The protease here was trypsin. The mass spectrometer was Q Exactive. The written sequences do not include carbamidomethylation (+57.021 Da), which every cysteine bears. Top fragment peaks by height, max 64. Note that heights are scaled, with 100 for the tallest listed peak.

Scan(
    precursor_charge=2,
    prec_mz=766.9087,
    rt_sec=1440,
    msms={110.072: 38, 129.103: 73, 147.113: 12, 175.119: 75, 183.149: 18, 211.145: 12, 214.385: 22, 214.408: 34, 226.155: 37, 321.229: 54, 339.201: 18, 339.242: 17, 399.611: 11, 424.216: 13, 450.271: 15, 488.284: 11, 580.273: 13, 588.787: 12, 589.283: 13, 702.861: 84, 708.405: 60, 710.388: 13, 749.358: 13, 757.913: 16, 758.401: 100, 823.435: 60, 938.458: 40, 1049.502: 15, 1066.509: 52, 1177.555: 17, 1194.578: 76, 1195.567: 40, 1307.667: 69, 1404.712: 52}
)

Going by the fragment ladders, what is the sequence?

The precursor m/z of 766.9087 at charge 2+ translates to a neutral mass of 1531.803 Da.

y series read C-terminus first; origin at water plus a proton (19.018):
y1 175.119: +156.101 = R
y 708.405: +533.286 = a gap, not read here
y 823.435: +115.030 = D
y 938.458: +115.023 = D
y 1066.509: +128.051 = Q
y 1194.578: +128.069 = Q
y 1307.667: +113.089 = L/I
y 1404.712: +97.045 = P
Beyond the last y ion, up to the whole peptide (MH+): 128.10 = K

b ions, from the N-terminus, starting at a proton (1.007):
b2 226.155: +225.148 = a gap that may be K + P (this step gives no order)
b3 339.242: +113.087 = L/I
b 710.388: +371.146 = a gap, not read here

Combined: KPLQQDD<533.286>R. These steps give only the mass of each gap. I and L are not distinguished.

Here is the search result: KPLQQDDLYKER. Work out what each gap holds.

533.286 Da is LYKE, whose residues add up to 533.285.
Total: 1531.799 Da calculated, 1531.803 Da from the precursor.

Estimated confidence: almost certain
Explained peaks: 175.12: y1, 183.15: internal-PL-CO, 211.15: internal-PL, 226.16: b2, 321.23: b3-H2O, 339.20: internal-PLQ, 339.24: b3, 450.27: b4-NH3, 588.79: y9-H2O++, 589.28: y9-NH3++, 702.86: y11++, 708.41: y5, 710.39: b6, 757.91: precursor-H2O++, 758.40: precursor-NH3++, 823.44: y6, 938.46: y7, 1049.50: y8-NH3, 1066.51: y8, 1177.56: y9-NH3, 1194.58: y9, 1307.67: y10, 1404.71: y11